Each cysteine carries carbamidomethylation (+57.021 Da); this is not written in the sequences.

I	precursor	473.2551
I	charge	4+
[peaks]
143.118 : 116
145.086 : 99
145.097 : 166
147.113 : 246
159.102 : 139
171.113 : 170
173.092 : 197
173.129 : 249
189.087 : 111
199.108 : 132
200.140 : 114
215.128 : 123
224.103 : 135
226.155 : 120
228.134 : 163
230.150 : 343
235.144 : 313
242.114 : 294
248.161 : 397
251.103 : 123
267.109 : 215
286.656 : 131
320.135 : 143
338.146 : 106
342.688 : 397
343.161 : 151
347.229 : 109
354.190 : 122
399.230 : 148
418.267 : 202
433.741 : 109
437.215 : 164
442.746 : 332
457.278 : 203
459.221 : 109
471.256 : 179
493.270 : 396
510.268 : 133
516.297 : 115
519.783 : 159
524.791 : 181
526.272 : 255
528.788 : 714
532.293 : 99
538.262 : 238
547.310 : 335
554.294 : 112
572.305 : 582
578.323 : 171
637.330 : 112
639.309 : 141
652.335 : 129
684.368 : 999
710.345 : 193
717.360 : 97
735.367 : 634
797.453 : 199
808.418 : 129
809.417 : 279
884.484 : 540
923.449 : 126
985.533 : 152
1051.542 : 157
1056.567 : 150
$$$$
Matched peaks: y(1) = 147.113; y(2) = 248.161; y(3) = 347.229; y(4) = 418.267; y(5) = 547.310; y(6) = 684.368; y(6)^2+ = 342.688; y(7) = 797.453; y(7)^2+ = 399.230; y(8) = 884.484; y(8)^2+ = 442.746; y(9) = 985.533; y(9)^2+ = 493.270; y(10) = 1056.567; y(10)^2+ = 528.788; y(11)^2+ = 578.323; y(15)^3+ = 554.294; b(2) = 230.150; b(4) = 457.278; b(5) = 572.305; b(5)^2+ = 286.656; b(6) = 735.367; y(8)-H2O^2+ = 433.741; y(10)-H2O^2+ = 519.783; VA-CO internal = 143.118; AT-CO internal = 145.097; VA internal = 171.113; AT internal = 173.092; TS internal = 189.087; NL-CO internal = 200.140; NL internal = 228.134; HE internal = 267.109; HEA-H2O internal = 320.135; HEA internal = 338.146; NLD internal = 343.161; HEAV internal = 437.215; KNLD internal = 471.256
Peptide call: TKNLDYVATSIHEAVTK
Estimated confidence: 99%
Modified residues: none
Formula: C83H136N22O28
Mass error: +1.0 ppm
Bond coverage: 14 of 16
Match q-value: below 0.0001
Organism: Mus musculus
Stretches of unproven order: T1-K2, N3-L4

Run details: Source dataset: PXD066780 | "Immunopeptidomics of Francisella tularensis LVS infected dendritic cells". There was no protease digestion in this experiment. Run on Q Exactive.